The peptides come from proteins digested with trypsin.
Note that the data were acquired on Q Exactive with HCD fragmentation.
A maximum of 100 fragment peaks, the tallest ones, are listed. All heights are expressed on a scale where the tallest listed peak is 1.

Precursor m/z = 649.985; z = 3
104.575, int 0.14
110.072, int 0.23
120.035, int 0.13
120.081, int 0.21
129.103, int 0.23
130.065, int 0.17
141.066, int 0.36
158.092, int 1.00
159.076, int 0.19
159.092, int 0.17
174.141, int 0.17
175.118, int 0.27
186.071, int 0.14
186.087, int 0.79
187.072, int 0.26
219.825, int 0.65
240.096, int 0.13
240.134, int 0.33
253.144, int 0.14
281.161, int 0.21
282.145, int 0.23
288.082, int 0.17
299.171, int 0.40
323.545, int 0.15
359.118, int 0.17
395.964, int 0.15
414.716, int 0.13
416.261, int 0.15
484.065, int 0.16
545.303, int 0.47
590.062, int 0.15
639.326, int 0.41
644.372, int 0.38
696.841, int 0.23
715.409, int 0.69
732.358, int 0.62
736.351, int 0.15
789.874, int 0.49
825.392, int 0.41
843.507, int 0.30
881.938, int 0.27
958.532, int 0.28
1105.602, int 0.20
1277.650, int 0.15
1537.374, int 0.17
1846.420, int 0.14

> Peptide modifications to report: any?
Modifications to report: none.

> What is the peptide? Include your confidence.
NALADADGDFDKAVEQLR
P(correct): 99%

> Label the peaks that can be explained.
158.092 a2 | 186.087 b2 | 715.409 y6 | 732.358 y13++ | 789.874 y14++ | 545.303 y4 | 639.326 y11++ | 825.392 y15++ | 299.171 b3 | 644.372 y5 | 843.507 y7 | 958.532 y8 | 881.938 y16++ | 175.118 y1 | 187.072 int(AD) | 282.145 b3-NH3 | 696.841 y12++ | 281.161 b3-H2O | 120.081 F immonium | 1105.602 y9 | 159.076 int(AD-CO) | 288.082 int(DGD) | 359.118 int(DADG) | 1277.650 y11 | 416.261 y3

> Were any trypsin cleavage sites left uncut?
missed=1; after K12.

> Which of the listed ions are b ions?
b2 and b3.

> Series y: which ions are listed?
y1, y3, y4, y5, y6, y7, y8, y9, y11, y12, y13, y14, y15 and y16.